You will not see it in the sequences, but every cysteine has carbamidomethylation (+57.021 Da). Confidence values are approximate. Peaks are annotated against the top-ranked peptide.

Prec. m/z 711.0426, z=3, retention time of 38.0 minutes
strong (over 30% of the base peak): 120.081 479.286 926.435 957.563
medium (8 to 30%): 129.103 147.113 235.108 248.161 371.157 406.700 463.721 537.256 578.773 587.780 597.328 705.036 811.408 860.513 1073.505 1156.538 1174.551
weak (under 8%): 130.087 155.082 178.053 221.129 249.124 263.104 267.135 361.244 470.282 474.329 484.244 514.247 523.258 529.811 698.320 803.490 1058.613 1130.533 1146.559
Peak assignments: 120.081 = imm. F; 129.103 = y1-H2O; 130.087 = y1-NH3; 147.113 = y1; 155.082 = int(GP); 221.129 = int(FT-CO); 235.108 = int(DF-CO); 248.161 = y2; 249.124 = int(FT); 263.104 = int(DF); 361.244 = y3; 371.157 = int(PGSE); 463.721 = b10++; 470.282 = y9-H2O++; 474.329 = y4; 479.286 = y9++; 484.244 = int(PGSEL); 529.811 = y10++; 537.256 = b11++; 578.773 = b12-H2O++; 587.780 = b12++; 597.328 = int(PGSELL); 698.320 = b8; 705.036 = prec-H2O+++; 803.490 = y7; 811.408 = b9; 860.513 = y8; 926.435 = b10; 957.563 = y9; 1058.613 = y10; 1073.505 = b11; 1146.559 = a12; 1156.538 = b12-H2O; 1174.551 = b12
Rank 1: GGPGRDGTIDFTPGSELLITK
Chance of being right: 0.99
Mass error: +4.8 ppm
Share of listed intensity explained: 92%
Bonds covered: 11 of 20
Source protein: Unconventional myosin-Ic (MYO1C, O00159)
Residues: 1027-1047
Order taken from the database: G1-T8, S15-L17

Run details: Sample organism: Homo sapiens. Sample details: strain: HUVEC; material: endothelial cell lysate immunoprecipitate; treatment: VEGF; time: 60 min; method: nanoLC-MS/MS Q Exactive, label-free DDA. Dissociation method: HCD.